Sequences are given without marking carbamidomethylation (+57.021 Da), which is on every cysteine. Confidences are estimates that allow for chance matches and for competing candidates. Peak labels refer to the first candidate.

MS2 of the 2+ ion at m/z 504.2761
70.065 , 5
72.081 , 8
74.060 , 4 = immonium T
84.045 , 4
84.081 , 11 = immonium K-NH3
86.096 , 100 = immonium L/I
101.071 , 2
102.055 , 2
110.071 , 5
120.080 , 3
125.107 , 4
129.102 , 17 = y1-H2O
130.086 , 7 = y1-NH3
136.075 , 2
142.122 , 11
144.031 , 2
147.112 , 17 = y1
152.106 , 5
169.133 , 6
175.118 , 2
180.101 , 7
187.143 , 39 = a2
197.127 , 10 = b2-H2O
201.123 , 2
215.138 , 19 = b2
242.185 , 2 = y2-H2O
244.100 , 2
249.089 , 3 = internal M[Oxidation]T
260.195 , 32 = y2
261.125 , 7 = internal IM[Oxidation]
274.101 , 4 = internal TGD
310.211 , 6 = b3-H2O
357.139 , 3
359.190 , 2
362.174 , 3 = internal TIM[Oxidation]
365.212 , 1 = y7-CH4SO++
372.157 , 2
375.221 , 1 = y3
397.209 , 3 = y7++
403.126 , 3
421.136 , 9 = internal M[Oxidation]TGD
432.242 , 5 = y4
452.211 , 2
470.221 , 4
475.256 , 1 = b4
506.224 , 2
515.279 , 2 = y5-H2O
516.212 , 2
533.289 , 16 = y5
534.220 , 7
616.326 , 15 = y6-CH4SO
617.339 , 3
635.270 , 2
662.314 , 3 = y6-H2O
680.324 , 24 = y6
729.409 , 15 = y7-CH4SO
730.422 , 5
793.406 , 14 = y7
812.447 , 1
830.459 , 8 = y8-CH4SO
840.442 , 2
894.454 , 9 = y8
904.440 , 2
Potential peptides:
1. LTIM[Oxidation]TGDIK, 0.99
Modifications: oxidation on M4; Molecular formula: C43H78N10O15S; Precursor error: +0.8 ppm; Intensity explained: 79%; Backbone bonds with an ion: 8 of 8

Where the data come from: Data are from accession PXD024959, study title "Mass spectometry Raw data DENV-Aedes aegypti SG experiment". Species listed for the study: Aedes aegypti and Dengue virus. The peptides result from digestion with trypsin.